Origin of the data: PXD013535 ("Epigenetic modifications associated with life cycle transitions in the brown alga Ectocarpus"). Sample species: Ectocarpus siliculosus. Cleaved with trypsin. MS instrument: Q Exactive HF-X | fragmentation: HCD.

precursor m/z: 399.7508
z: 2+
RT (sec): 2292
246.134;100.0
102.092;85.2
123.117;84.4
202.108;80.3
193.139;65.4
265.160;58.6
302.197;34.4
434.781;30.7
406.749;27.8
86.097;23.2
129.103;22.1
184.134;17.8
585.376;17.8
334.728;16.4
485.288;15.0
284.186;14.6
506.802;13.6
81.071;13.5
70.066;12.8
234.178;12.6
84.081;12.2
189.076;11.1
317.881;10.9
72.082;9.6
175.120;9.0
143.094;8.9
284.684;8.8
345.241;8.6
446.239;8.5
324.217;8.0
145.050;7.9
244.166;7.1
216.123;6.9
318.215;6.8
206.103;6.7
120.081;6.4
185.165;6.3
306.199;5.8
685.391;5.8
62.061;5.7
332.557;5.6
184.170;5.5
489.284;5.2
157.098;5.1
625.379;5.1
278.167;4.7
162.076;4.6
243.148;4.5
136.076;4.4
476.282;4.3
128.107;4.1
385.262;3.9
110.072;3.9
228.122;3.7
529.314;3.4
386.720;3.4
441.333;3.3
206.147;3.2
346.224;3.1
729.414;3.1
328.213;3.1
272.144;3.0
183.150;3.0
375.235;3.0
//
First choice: AVSRIPR [70%]; or none of these [30%]
Explained peaks: 86.097 (imm(L/I)); 70.066 (imm(P)); 72.082 (imm(V)); 175.120 (y1); 385.262 (y3)